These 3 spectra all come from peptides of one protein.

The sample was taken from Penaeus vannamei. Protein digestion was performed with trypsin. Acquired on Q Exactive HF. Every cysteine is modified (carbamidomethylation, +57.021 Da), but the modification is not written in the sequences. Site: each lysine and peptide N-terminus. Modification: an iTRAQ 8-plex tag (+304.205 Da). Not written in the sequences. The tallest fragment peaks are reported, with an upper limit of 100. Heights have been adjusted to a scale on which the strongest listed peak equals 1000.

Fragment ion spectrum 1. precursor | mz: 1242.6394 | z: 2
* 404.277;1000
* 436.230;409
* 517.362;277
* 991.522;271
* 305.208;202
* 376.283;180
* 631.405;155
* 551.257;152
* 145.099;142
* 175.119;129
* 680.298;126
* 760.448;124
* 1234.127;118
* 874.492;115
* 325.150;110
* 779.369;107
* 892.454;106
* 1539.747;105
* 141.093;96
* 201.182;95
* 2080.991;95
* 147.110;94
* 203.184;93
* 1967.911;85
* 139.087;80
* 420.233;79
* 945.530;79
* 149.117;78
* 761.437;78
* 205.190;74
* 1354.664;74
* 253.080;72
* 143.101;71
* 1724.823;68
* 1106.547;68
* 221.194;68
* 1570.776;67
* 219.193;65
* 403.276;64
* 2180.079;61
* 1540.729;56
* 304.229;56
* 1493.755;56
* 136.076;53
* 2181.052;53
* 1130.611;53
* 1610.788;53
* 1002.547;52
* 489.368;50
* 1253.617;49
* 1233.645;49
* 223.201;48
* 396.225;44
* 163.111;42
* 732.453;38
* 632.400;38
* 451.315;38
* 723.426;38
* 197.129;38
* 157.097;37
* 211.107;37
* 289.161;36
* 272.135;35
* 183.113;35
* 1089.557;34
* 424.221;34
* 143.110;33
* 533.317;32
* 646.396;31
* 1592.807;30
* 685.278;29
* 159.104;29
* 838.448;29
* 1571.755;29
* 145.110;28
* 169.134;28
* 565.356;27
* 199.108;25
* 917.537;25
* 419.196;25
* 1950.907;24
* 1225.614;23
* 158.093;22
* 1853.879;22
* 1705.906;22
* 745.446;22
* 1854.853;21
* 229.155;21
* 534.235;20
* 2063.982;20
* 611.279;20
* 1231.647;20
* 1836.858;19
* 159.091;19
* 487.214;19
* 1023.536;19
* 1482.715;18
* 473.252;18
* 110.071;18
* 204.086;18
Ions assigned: 175.119 [y1], 289.161 [y2], 436.230 [y3], 551.257 [y4], 680.298 [y5], 779.369 [y6], 892.454 [y7], 991.522 [y8], 1106.547 [y9], 1253.617 [y10], 1354.664 [y11], 1482.715 [y12], 1539.747 [y13], 1610.788 [y14], 1724.823 [y15], 1853.879 [y16], 1967.911 [y17], 2080.991 [y18], 404.277 [b1], 517.362 [b2], 631.405 [b3], 760.448 [b4], 874.492 [b5], 945.530 [b6], 1002.547 [b7], 1130.611 [b8], 1231.647 [b9], 1493.755 [b11], 1705.906 [b13], 158.093 [y1-17], 272.135 [y2-17], 534.235 [y4-17], 2063.982 [y18-17], 376.283 [a1], 489.368 [a2], 732.453 [a4], 917.537 [a6], 1234.127 [prec-17^2]
Best candidate: VINENAGQTFDVLVEDFNR
Posterior probability: 99%
Competing matches: none in contention

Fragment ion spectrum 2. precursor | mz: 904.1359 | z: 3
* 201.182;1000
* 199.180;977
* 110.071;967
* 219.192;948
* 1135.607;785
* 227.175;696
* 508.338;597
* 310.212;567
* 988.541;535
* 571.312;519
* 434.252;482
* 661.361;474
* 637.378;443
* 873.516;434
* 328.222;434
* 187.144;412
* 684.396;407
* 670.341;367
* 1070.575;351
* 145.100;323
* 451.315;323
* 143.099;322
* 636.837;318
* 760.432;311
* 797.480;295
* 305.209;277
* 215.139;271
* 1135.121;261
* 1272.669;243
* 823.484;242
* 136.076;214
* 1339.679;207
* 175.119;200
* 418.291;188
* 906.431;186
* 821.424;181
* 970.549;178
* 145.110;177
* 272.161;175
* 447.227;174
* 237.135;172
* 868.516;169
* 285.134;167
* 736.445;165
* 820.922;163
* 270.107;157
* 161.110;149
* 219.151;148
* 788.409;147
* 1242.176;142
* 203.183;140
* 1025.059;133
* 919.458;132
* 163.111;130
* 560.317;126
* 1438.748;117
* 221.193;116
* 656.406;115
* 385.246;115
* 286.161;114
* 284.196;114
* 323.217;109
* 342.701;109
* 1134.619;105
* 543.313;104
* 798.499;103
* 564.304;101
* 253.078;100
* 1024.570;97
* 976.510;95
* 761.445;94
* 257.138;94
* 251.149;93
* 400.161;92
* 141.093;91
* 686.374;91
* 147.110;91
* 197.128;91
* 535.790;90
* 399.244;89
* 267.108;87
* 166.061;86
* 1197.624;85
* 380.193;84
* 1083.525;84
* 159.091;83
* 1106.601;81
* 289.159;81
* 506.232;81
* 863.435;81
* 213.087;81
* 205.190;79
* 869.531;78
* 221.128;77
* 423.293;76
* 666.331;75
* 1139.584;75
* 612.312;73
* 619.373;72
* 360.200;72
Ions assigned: 175.119 [y1], 289.159 [y3], 360.200 [y4], 447.227 [y5], 560.317 [y6], 661.361 [y7], 760.432 [y8], 873.516 [y9], 988.541 [y10], 1135.607 [y11], 1272.669 [y12], 636.837 [y12^2], 686.374 [y13^2], 820.922 [y16^2], 434.252 [b1], 571.312 [b2], 286.161 [b2^2], 684.396 [b3], 342.701 [b3^2], 797.480 [b4], 399.244 [b4^2], 868.516 [b5], 1070.575 [b7], 535.790 [b7^2], 564.304 [b8^2], 1339.679 [b10], 670.341 [b10^2], 1438.748 [b11], 788.409 [b12^2], 919.458 [b14^2], 543.313 [a2], 656.406 [a3], 270.107 [int DGP], 272.161 [int IAS], 385.246 [int IIAS], 400.161 [int HFD], 110.071 [immonium H], 305.209 [cleaved tag], 821.424 [y16^2 13C]
Best candidate: EHIIASDGPDVHFDLVTLSAGGR
Posterior probability: 99%
Competing matches: none in contention

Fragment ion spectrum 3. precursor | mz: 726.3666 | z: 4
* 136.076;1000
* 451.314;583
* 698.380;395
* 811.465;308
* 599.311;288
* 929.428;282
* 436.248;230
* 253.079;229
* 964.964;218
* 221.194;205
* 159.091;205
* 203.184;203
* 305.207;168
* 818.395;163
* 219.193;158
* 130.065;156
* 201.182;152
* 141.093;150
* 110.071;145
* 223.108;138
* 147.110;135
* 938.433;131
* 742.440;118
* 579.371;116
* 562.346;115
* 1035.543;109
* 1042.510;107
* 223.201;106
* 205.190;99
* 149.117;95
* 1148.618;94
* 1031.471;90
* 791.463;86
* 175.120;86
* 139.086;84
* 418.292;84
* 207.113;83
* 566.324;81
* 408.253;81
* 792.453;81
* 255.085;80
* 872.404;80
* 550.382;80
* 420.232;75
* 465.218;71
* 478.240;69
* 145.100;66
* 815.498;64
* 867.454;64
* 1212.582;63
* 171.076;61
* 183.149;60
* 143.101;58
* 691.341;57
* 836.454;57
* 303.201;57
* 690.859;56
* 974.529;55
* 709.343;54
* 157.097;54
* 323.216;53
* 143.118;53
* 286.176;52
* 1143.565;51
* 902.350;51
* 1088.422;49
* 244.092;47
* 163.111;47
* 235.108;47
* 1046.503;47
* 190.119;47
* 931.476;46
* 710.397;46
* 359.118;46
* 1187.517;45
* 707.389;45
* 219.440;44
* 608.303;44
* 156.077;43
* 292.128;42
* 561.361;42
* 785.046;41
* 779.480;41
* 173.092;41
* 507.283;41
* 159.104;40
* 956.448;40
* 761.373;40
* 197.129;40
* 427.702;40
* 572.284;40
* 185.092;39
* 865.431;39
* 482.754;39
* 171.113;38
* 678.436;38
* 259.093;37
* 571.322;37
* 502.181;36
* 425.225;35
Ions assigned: 451.314 [y1], 579.371 [y2], 742.440 [y3], 964.964 [y13^2], 1046.503 [y14^2], 436.248 [b1], 599.311 [b2], 698.380 [b3], 811.465 [b4], 974.529 [b5], 938.433 [b13^2], 1031.471 [b14^2], 561.361 [y2-18], 562.346 [y2-17], 956.448 [y13-17^2], 1143.565 [y16-18^2], 872.404 [b12-17^2], 929.428 [b13-18^2], 408.253 [a1], 571.322 [a2], 157.097 [int PS-28], 185.092 [int PS], 292.128 [int YQ], 136.076 [immonium Y], 159.091 [immonium W]
Best candidate: MYVLYPSSEDRDDWVYQK
Posterior probability: 99%
Competing matches: none in contention

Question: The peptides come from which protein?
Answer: VCBS repeat-containing protein (C7M84_000902, A0A423TV81).

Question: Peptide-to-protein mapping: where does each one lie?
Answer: EHIIASDGPDVHFDLVTLSAGGR (168-190), VINENAGQTFDVLVEDFNR (227-245), MYVLYPSSEDRDDWVYQK (338-355).

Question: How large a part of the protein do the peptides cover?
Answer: 60 out of 399 residues (15%).